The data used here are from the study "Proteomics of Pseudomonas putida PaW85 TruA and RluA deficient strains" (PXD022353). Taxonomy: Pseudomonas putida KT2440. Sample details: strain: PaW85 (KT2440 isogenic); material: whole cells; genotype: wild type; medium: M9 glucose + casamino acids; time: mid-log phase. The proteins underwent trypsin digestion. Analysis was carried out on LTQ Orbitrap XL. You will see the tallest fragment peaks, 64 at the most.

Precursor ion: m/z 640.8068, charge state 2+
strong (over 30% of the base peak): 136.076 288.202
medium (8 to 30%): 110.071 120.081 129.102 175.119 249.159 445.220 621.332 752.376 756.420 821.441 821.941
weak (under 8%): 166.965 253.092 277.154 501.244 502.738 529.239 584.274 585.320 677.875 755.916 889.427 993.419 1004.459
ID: LYDHMFADIR
Probability correct: 0.99
Molecular formula: C58H85N15O16S | Calculated monoisotopic mass: 1279.6019 Da | Share of listed intensity explained: 81% | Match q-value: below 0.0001 | Protein: DUF5064 domain-containing protein (PP_0998, Q88P55) | Position in protein: 116-125 | Taxon: Pseudomonas putida | Neutral mass: 1279.599 Da
Ions assigned:
  110.071 imm. H
  120.081 imm. F
  136.076 imm. Y
  175.119 y1+
  249.159 a2+
  253.092 int(DH)
  277.154 b2+
  288.202 y2+
  445.220 y7++
  501.244 a4+
  502.738 y8++
  529.239 b4+
  584.274 y9++
  621.332 y5+
  752.376 y6+
  889.427 y7+
  993.419 b8+
  1004.459 y8+